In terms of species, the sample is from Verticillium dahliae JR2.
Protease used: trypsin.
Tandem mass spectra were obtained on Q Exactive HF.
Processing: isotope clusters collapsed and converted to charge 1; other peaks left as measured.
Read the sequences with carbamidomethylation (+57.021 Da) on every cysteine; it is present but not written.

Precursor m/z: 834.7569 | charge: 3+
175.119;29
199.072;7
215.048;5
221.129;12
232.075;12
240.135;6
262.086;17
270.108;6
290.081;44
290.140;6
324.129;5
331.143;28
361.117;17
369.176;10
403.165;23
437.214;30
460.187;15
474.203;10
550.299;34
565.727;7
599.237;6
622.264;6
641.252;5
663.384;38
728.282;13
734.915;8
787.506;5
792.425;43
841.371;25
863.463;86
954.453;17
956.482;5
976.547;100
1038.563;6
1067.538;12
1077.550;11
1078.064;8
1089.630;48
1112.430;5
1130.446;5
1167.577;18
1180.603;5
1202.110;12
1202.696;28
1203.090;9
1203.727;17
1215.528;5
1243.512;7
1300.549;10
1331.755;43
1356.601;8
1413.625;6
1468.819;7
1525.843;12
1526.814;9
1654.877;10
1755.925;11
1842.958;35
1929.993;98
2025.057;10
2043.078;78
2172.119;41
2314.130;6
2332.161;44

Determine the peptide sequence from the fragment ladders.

In neutral form, the 3+ precursor at m/z 834.7569 has a mass of 2501.249 Da.

Here is the y series, read from the C-terminus and starting from water plus a proton (19.018):
y1 175.119: +156.101 = R
y3 437.214: +262.095 = possibly D + F, or M + M (order not shown)
y4 550.299: +113.085 = L/I
y5 663.384: +113.085 = L/I
y6 792.425: +129.041 = E
y7 863.463: +71.038 = A
y8 976.547: +113.084 = L/I
y9 1089.630: +113.083 = L/I
y11 1331.755: +242.125 = possibly E + L/I, or K + N (order not shown)
y12 1468.819: +137.064 = H
y13 1525.843: +57.024 = G
y14 1654.877: +129.034 = E
y15 1755.925: +101.048 = T
y16 1842.958: +87.033 = S
y17 1929.993: +87.035 = S
y18 2043.078: +113.085 = L/I
y19 2172.119: +129.041 = E
y20 2332.161: +160.042 = C(+57.02)
From the end of the y ladder to the whole peptide (MH+): 170.10 = possibly A + V, or G + L/I (order not shown)

b-ion ladder, read starting at the N-terminus, from a single proton (1.007):
b 331.143: +330.136 = a gap (residues unknown)
b 460.187: +129.044 = E
b 1300.549: +840.362 = a gap (residues unknown)
b 1413.625: +113.076 = L/I

Given the precursor mass, the b ion at 1300.549 and the y ion at 1331.755 break bonds that are 129.04 apart: E

Putting the steps together: (170.10 Da)CELSSTEGHELLLAELL(262.095 Da)R. This is not a full sequence. Mass does not tell L from I, so L stands for either.

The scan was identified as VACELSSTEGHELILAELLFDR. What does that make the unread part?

- VA: calculated 170.106, observed 170.10
- FD: calculated 262.095, observed 262.095
The whole peptide comes to 2501.247 Da, against 2501.249 measured.

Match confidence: 99%
Matched peaks: 175.12 (y1); 232.08 (int AC); 262.09 (int CE-28); 290.08 (int CE); 324.13 (int EGH); 331.14 (b3); 361.12 (int ACE); 403.17 (int CEL); 437.21 (y3); 460.19 (b4); 474.20 (int ACEL); 550.30 (y4); 663.38 (y5); 734.92 (y12^2); 792.43 (y6); 863.46 (y7); 976.55 (y8); 1077.55 (y19-18^2); 1089.63 (y9); 1300.55 (b12); 1331.76 (y11); 1413.63 (b13); 1468.82 (y12); 1525.84 (y13); 1654.88 (y14); 1755.93 (y15); 1842.96 (y16); 1929.99 (y17); 2025.06 (y18-18); 2043.08 (y18); 2172.12 (y19); 2314.13 (y20-18); 2332.16 (y20)